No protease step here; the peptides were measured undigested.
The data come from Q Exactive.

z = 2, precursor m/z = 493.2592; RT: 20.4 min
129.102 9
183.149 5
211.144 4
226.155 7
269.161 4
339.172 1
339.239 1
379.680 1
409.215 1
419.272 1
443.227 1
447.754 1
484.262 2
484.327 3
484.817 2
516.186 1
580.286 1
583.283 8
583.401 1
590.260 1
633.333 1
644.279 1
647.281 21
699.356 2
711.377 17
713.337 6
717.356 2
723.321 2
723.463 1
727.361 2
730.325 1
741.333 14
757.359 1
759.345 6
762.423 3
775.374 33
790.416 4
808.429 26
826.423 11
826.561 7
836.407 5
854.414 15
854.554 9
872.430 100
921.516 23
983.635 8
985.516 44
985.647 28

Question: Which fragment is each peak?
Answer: 269.161 = y2 +HL | 443.227 = y4 +SS | 590.260 = y5 +M(+15.99) | 647.281 = y6 +G | 775.374 = y7 +K | 872.430 = y8 +P | 211.144 = b2 +LP | 339.239 = b3 +K | 717.356 = b7 | 854.414 = b8 +H | 583.283 = y6-CH4SO | 711.377 = y7-CH4SO | 757.359 = y7-H2O | 379.680 = y7-NH3²⁺ | 808.429 = y8-CH4SO | 699.356 = b7-H2O | 790.416 = b8-CH4SO | 836.407 = b8-H2O | 183.149 = a2 | 826.423 = a8 | 985.516 = p | 226.155 = internal PK

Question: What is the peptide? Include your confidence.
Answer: LPKGM(+15.99)SSHL
Match confidence: 0.99